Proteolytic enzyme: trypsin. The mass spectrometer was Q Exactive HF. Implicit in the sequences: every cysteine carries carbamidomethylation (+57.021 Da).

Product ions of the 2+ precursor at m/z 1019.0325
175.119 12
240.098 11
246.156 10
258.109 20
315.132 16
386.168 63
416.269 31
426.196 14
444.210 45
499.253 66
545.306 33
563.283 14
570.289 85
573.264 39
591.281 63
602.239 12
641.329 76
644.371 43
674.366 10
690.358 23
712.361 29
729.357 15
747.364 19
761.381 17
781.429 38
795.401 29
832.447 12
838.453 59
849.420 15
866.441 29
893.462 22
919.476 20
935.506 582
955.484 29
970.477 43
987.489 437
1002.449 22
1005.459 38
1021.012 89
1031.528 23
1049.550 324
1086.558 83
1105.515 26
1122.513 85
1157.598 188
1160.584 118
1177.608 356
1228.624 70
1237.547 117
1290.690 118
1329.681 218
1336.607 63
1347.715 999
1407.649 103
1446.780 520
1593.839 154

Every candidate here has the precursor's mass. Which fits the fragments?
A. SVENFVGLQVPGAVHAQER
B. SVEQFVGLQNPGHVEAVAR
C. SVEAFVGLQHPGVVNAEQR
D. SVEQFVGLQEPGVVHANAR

Option B, SVEQFVGLQNPGHVEAVAR. Series b and y, matched ions: 1 for A, 18 for B, 4 for C and 13 for D.

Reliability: very high
Fragment ions: 175.119 = y1 | 246.156 = y2 | 416.269 = y4 | 545.306 = y5 | 644.371 = y6 | 781.429 = y7 | 838.453 = y8 | 935.506 = y9 | 1049.550 = y10 | 1177.608 = y11 | 1290.690 = y12 | 1347.715 = y13 | 674.366 = y13++ | 1446.780 = y14 | 1593.839 = y15 | 444.210 = b4 | 591.281 = b5 | 747.364 = b7 | 1031.528 = y10-H2O | 1160.584 = y11-NH3 | 426.196 = b4-H2O | 573.264 = b5-H2O | 729.357 = b7-H2O | 563.283 = a5 | 240.098 = internal EQ-H2O | 258.109 = internal EQ